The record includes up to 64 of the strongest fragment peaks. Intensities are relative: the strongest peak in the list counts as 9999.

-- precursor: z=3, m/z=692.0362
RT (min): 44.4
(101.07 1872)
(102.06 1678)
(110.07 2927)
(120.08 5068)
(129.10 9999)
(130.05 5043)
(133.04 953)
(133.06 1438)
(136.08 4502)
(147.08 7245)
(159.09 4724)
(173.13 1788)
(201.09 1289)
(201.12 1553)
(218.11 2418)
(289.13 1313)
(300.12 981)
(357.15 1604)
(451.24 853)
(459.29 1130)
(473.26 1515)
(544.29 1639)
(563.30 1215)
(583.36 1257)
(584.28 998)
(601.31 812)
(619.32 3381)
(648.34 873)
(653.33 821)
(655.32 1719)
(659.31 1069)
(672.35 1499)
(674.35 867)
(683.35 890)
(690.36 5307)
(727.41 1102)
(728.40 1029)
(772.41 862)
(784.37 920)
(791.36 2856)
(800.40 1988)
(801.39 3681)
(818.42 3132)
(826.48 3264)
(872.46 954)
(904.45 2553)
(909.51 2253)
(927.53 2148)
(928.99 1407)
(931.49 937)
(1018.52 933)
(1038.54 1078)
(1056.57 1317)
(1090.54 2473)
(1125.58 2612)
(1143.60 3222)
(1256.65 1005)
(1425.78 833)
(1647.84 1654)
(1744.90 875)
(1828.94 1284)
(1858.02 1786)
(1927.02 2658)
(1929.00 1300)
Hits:
1. KVNQIGSVTESLQAC[+57.0215]KLAQ	medium, 75%
2. KVNQIGSVTESIQAC[+57.0215]KLAQ	very low, 20%
Leucine and isoleucine cannot be told apart here.
Annotated peaks for the first candidate:
102.06  Imm-E
130.05  y1-NH3
133.04  Imm-C(cam)
147.08  y1
173.13  internal VT-CO
201.09  y2-NH3
201.12  internal VT
218.11  y2
289.13  internal C[+57.0215]K
459.29  y4
473.26  internal AC[+57.0215]KL
563.30  b11-H2O++
583.36  b5
619.32  y5
674.35  y12++
690.36  y6
727.41  b7
728.40  b14++
801.39  y7-NH3
818.42  y7
826.48  b8
872.46  b16++
909.51  b9-H2O
927.53  b9
928.99  b17++
931.49  y8
1038.54  b10-H2O
1056.57  b10
1125.58  b11-H2O
1143.60  b11
1828.94  y17-H2O
1929.00  y18-NH3

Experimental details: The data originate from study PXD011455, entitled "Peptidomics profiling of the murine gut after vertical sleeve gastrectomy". Organism of origin: Mus musculus. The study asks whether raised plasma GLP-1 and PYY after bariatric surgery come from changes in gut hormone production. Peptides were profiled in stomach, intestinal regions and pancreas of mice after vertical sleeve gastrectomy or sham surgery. Conditions of this sample: extract: 80% acetonitrile supernatant, HLB solid phase extraction, reduced and alkylated peptides. Which protease was used? None; the peptides were measured undigested. The mass spectrometer used for acquisition was Q Exactive.